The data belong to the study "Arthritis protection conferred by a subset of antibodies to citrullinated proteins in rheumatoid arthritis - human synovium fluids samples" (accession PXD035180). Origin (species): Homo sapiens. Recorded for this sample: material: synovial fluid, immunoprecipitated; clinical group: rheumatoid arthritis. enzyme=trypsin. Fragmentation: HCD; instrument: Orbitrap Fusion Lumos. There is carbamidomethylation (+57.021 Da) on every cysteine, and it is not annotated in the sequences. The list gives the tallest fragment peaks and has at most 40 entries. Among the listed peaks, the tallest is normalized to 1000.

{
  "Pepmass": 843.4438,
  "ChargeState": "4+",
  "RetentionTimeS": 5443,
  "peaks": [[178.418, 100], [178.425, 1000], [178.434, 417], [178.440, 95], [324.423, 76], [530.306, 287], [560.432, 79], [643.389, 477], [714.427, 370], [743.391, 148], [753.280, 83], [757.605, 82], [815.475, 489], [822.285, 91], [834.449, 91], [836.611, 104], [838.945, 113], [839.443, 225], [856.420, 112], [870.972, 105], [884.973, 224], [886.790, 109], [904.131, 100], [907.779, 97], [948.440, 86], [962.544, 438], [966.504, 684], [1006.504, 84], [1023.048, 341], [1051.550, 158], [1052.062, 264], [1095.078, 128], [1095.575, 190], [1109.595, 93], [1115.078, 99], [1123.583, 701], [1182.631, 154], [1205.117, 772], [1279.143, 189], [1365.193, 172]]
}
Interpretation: DSAIGFSRVPPRIDSGLYLGSGYFTAIQNLR (very likely)
Modifications: none
Monoisotopic mass: 3369.7470 Da
Bonds covered: 11 of 30
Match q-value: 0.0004
Protein match: Lactotransferrin (LTF, P02788)
Location: 321-351
Species: Homo sapiens
Order not shown by the fragments: D1-L17, Q28-R31
Assignments:
- 530.306: y4
- 643.389: y5
- 714.427: y6
- 815.475: y7
- 962.544: y8
- 1182.631: y10
- 884.973: b17 2+
- 966.504: b18 2+
- 1023.048: b19 2+
- 1051.550: b20 2+
- 1095.078: b21 2+
- 1123.583: b22 2+
- 1205.117: b23 2+
- 1115.078: b22-NH3 2+
- 838.945: precursor-H2O 4+
- 1095.575: b21 2+ isotope